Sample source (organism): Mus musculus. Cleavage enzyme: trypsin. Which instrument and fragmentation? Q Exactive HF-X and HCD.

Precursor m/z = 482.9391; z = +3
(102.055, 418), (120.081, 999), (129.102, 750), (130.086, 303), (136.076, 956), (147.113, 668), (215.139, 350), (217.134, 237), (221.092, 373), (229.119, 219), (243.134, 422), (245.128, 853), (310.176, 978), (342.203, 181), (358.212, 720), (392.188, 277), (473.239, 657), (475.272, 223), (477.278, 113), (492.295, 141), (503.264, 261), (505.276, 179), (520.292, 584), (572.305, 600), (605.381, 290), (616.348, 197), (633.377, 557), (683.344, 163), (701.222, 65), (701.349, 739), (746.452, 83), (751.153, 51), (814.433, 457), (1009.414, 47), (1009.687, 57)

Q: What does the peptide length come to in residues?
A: Length: 11 residues.

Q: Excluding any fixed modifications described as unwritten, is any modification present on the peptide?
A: No, nothing to report.

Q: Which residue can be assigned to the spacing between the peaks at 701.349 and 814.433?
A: The gap amounts to 113.084; the matching residue is leucine or isoleucine (L/I) at residue mass 113.084.

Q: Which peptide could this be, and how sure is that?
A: KFPFILEVYYK
Probability: 0.99
Other contenders: none

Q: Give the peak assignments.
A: 120.081 = F immonium, 310.176 = y2, 136.076 = Y immonium, 245.128 = internal-FP, 129.102 = y1-H2O, 701.349 = y5, 358.212 = internal-PFI, 147.113 = y1, 473.239 = y3, 572.305 = y4, 520.292 = b4, 633.377 = b5, 814.433 = y6, 243.134 = internal-LE, 102.055 = E immonium, 215.139 = internal-LE-CO, 130.086 = y1-NH3, 605.381 = a5, 503.264 = b4-NH3, 217.134 = internal-FP-CO, 229.119 = internal-EV, 616.348 = b5-NH3, 342.203 = internal-LEV, 683.344 = y5-H2O, 492.295 = a4, 746.452 = b6

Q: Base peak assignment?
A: m/z 120.081 is identified as F immonium, representing the immonium ion of phenylalanine.

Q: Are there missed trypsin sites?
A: 1, located after K1.